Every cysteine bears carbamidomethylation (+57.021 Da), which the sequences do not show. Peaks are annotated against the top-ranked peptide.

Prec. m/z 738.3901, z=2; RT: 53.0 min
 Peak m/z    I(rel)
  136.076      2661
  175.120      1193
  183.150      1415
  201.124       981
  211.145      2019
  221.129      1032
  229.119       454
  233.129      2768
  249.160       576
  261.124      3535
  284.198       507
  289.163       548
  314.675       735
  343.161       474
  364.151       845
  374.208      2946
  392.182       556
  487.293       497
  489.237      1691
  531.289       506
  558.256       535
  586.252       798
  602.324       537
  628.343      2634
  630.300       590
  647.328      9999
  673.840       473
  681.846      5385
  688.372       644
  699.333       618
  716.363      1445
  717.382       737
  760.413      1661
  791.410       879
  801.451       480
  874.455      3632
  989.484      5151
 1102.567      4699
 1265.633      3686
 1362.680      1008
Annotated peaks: 136.076 = Imm-Y, 175.120 = y1, 183.150 = a2, 201.124 = internal LD-CO, 211.145 = b2, 229.119 = internal LD, 233.129 = internal PY-CO, 261.124 = internal PY, 289.163 = y2, 343.161 = internal LDN, 374.208 = b3, 392.182 = internal YLD, 487.293 = b4, 489.237 = internal PYLD, 602.324 = b5, 630.300 = y5-NH3, 647.328 = y5, 681.846 = y11++, 688.372 = a6, 699.333 = b6-NH3, 716.363 = b6, 760.413 = y6, 874.455 = y7, 989.484 = y8, 1102.567 = y9, 1265.633 = y10, 1362.680 = y11
Match: IPYLDNLPNFNR 99%
Share of listed intensity explained: 85% | Bond coverage: 9 of 11 | Residues whose order the peaks leave open: P8-F10

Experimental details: The sample was sourced from Homo sapiens. Ion dissociation was performed by HCD.